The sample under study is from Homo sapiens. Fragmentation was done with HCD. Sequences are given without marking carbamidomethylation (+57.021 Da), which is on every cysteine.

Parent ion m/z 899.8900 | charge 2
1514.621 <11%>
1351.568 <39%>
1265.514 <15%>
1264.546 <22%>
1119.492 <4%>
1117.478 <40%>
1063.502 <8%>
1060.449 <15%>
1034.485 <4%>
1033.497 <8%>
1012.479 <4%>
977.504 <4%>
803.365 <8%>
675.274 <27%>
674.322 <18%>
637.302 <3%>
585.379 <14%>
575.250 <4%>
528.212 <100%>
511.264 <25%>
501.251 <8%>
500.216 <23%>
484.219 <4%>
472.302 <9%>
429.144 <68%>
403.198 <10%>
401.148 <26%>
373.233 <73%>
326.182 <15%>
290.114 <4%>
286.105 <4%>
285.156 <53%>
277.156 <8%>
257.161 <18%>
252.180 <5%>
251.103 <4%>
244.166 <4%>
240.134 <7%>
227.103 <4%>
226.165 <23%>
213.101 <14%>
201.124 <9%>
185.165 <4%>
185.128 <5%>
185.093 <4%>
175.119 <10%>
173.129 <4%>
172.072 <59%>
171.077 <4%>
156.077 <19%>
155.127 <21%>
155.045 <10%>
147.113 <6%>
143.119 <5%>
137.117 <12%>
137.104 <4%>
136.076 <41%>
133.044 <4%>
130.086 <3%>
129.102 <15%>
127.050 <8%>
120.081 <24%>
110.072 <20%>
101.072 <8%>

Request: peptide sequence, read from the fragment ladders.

The precursor sits at m/z 899.8900 with charge 2+, so the neutral mass is 1797.765 Da.

y fragments, read from the C-terminus, starting with one water and one proton (19.018):
y1 156.077: +137.059 = H
y2 213.101: +57.024 = G
y3 326.182: +113.081 = L/I
y5 511.264: +185.082 = a mass that would fit A + N, or G + Q
y6 674.322: +163.058 = Y
y7 803.365: +129.043 = E
y9 1060.449: +257.084 = a mass that would fit C(+57.02) + P, or E + Q
y10 1117.478: +57.029 = G
y11 1264.546: +147.068 = F
y12 1351.568: +87.022 = S
y13 1514.621: +163.053 = Y
From: last y ion; to: whole peptide (MH+); difference: 284.15 = a mass that would fit Q + R

From the N-terminus, the b series, with one proton (1.007) as its origin:
b2 172.072: +171.065 = a mass that would fit G + N
b3 285.156: +113.084 = L/I

Putting the steps together: [171.065]LYSFG[257.084]EY[185.082]LGH. This is not a full sequence. Leu and Ile weigh the same, so both are written L.

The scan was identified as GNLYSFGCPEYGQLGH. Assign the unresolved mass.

GN weighs 171.064, for the gap of 171.065.
C(+57.02)P weighs 257.083, for the gap of 257.084.
GQ weighs 185.080, for the gap of 185.082.
Total: 1797.778 Da calculated, 1797.765 Da from the precursor.

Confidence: fairly confident, 90%
Peak labels:
101.072  Q immonium
110.072  H immonium
120.081  F immonium
133.044  C(cam) immonium
136.076  Y immonium
155.045  b2-NH3
156.077  y1
172.072  b2
213.101  y2
227.103  internal-PE
251.103  internal-YS
257.161  a3
277.156  internal-LY
285.156  b3
326.182  y3
511.264  y5
575.250  internal-PEYGQ
674.322  y6
803.365  y7
1060.449  y9
1117.478  y10
1264.546  y11
1351.568  y12
1514.621  y13